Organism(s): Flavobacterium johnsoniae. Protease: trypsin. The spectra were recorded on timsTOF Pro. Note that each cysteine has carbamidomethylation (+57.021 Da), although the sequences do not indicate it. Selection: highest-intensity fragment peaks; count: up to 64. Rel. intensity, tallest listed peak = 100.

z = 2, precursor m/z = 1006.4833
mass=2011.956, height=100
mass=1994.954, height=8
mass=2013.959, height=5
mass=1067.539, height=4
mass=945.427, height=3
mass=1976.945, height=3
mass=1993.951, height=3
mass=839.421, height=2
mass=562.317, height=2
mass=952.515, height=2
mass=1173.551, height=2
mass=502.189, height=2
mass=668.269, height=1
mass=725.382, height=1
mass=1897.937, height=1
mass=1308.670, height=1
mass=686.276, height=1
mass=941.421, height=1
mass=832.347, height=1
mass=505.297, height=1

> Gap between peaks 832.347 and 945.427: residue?
A residue mass of 113.084, that of leucine or isoleucine (L/I), matches the observed gap of 113.080.

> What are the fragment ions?
2011.956 is parent | 1067.539 is y10 | 945.427 is b10 | 839.421 is y8 | 562.317 is y6 | 952.515 is y9 | 1173.551 is b12 | 502.189 is b6 | 725.382 is y7 | 1897.937 is y18 | 1308.670 is y12 | 686.276 is b8-18 | 832.347 is b9 | 505.297 is y5

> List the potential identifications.
GGSDGQTTQIDLNYGTSLGK (very strong)

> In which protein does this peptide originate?
Iron complex outermembrane recepter protein (SAMN05444388_101451, A0A1M5GK54), residues 202 to 221.

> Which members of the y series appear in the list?
y5, y6, y7, y8, y9, y10, y12 and y18.

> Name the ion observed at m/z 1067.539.
The peak at m/z 1067.539 is y10: the last 10 residues (DLNYGTSLGK), charge 1+.

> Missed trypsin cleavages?
There are none.